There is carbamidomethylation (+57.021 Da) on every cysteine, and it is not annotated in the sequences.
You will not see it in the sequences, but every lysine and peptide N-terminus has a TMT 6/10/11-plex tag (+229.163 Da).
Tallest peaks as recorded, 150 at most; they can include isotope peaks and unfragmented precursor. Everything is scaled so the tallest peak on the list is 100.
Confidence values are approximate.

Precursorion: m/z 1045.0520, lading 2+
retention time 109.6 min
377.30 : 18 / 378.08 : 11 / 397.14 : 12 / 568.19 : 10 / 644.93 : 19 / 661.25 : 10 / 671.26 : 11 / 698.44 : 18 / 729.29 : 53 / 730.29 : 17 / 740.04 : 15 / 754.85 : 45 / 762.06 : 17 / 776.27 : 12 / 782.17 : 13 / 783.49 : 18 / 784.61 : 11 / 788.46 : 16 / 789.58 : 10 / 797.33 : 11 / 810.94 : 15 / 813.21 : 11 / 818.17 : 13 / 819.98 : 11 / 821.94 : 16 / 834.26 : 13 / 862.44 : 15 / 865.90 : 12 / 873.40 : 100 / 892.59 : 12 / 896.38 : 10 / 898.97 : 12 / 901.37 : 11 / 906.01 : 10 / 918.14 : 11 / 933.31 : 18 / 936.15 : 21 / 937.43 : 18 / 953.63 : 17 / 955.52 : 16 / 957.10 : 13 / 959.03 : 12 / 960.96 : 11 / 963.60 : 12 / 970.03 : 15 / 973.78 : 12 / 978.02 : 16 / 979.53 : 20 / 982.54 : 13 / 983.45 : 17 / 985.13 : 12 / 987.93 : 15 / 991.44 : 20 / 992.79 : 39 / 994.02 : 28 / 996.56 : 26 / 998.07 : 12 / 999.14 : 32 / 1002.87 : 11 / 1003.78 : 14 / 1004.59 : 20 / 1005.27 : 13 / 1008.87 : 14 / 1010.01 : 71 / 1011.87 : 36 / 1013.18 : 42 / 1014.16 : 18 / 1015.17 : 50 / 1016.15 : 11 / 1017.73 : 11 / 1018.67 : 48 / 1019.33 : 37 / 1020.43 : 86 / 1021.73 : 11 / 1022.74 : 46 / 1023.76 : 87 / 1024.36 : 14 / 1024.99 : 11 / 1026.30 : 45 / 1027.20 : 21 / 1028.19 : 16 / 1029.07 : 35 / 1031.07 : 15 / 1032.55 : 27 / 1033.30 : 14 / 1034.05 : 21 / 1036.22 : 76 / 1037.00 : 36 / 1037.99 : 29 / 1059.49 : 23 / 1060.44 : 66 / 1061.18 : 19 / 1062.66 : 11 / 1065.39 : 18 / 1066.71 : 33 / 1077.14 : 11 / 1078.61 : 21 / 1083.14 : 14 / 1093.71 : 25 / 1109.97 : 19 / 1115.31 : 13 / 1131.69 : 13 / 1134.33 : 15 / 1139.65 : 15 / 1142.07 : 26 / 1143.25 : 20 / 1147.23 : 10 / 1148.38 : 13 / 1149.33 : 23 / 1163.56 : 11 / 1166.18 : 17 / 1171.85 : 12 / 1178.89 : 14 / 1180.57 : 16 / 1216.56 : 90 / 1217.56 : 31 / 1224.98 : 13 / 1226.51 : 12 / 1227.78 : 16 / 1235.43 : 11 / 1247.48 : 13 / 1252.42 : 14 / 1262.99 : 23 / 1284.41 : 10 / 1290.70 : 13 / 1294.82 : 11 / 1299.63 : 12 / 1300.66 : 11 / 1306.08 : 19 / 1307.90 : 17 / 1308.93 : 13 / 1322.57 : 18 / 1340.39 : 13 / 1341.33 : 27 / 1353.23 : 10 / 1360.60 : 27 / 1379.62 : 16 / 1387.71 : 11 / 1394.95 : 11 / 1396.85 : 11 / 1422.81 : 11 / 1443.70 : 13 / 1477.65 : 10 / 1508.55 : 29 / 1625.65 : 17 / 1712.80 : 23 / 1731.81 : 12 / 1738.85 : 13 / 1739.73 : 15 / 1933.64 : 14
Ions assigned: 729.29 = y7, 955.52 = y9 +PE, 1216.56 = y11 +TC, 1712.80 = y16, 377.30 = b1 +F, 873.40 = b6, 1360.60 = b10, 1036.22 = p-18(2+), 1217.56 = y11 isotope
Putative IDs:
1. FGPNLDTCPEGTILGLR (strong)
Formula: C89[13C]4H150N23[15N]O28S; Explained intensity: 14%; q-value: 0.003; Organism: Mus musculus; Residues the ladder does not order: G2-D6, T7-C8, P9-E10, G11-R17

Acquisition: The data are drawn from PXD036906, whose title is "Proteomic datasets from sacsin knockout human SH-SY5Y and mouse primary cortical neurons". Source species: Mus musculus. Proteolysis was carried out with trypsin. Fragmentation was carried out by CID. MS2 resolution: low (0.5 m/z tolerance).